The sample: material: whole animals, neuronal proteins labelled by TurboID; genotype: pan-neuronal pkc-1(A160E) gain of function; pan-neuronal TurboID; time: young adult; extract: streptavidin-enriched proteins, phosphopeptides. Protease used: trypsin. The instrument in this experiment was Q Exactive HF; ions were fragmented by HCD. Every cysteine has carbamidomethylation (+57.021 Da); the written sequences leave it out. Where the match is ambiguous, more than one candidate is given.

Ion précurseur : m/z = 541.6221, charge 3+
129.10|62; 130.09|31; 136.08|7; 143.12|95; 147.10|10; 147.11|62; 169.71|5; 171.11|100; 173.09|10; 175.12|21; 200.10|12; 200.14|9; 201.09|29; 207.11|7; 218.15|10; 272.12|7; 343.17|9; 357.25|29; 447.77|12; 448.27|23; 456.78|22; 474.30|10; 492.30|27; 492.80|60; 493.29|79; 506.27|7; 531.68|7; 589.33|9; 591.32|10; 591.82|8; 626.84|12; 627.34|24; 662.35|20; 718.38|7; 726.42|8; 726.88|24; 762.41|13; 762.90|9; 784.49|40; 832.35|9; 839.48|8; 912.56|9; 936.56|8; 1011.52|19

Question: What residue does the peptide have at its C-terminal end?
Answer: That is lysine (K).

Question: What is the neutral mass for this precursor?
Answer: 1621.844 Da, calculated as (m/z − 1.00728) × 3.

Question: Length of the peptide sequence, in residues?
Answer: The peptide is 16 residues long.

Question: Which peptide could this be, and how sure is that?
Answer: VAEAAGLGDHIDKQAK
Match probability: 0.99
Not ruled out: none

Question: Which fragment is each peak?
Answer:
b2	171.11
a2	143.12
y1	147.11
y1-H2O	129.10
y1-NH3	130.09
int AE	201.09
y14²⁺	726.88
y13²⁺	662.35
y9	1011.52
y15²⁺	762.41
y12²⁺	626.84
int QA	200.10
int AE-CO	173.09
y2	218.15
y11²⁺	591.32
y4	474.30
y2-H2O	200.14
y5	589.33
int AEAA	343.17
y7	839.48
int AEA	272.12
y9²⁺	506.27
Likely co-fragmented peptide: VAQGEKLPLK/2 at m/z 541.83, with y3 357.25, b7 726.42, y7 784.49, b9 936.56